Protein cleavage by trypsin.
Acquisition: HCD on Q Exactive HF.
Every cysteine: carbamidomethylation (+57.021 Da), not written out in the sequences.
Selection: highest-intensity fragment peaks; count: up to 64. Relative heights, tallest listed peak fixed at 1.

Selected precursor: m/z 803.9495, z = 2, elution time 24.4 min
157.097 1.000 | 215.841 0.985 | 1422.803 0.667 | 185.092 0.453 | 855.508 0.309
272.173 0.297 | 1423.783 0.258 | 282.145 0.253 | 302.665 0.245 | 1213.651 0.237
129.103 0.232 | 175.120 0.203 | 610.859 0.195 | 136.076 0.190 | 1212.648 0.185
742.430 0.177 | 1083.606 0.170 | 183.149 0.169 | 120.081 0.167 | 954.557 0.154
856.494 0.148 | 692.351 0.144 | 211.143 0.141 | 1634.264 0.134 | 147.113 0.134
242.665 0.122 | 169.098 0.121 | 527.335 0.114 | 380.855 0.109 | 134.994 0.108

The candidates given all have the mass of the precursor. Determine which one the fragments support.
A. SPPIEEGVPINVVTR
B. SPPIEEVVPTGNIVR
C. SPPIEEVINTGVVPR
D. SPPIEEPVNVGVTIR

Candidate C. Matching the b and y ions to the spectrum gives 7 for A, 8 for B, 10 for C and 7 for D.

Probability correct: 99%
Annotated peaks: 157.097 a2, 175.120 y1, 183.149 internal PI-CO, 185.092 b2, 211.143 internal PI, 272.173 y2, 282.145 b3, 527.335 y5, 742.430 y7, 855.508 y8, 1083.606 y10, 1212.648 y11, 1213.651 y11 iso1, 1422.803 y13